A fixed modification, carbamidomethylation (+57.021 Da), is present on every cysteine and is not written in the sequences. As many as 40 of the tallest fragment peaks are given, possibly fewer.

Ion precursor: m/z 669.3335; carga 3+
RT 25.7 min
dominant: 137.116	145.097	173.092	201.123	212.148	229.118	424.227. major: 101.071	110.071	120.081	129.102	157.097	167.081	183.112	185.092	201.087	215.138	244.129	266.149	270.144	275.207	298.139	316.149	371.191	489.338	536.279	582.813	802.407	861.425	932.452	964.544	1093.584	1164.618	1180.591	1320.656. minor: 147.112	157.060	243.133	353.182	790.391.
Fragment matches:
m/z 137.116: y1-H2O
m/z 201.123: a2
m/z 212.148: y2
m/z 229.118: b2
m/z 298.139: b3-H2O
m/z 316.149: b3
m/z 371.191: int. SPSV
m/z 424.227: y4
m/z 790.391: y7
m/z 802.407: y16^2+
m/z 861.425: y8
m/z 1320.656: y13
Hits: {"LDSSPSVSSTLAAK[Label:13C(6)15N(2)]DDPDGK[Label:13C(6)15N(2)]": "90%"}
Mods: a heavy SILAC label on K14 and a heavy SILAC label on K20; Mass error: -1.8 ppm; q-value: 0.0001; Protein's organism: Homo sapiens; Order taken from the database: L1-D2, P5-V7, S8-A12, K14-D16, P17-D18, G19-K20

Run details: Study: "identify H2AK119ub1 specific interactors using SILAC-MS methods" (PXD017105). This one is from Homo sapiens. The sample: strain: HEK293T; material: nuclear extract pull-down; extract: mononucleosome pull-down, in-gel digest; bait: H2AK119ub1 mononucleosome and unmodified H2A mononucleosome mixed. Proteins were cut into peptides with trypsin. Spectra were acquired by HCD fragmentation; the instrument was Q Exactive.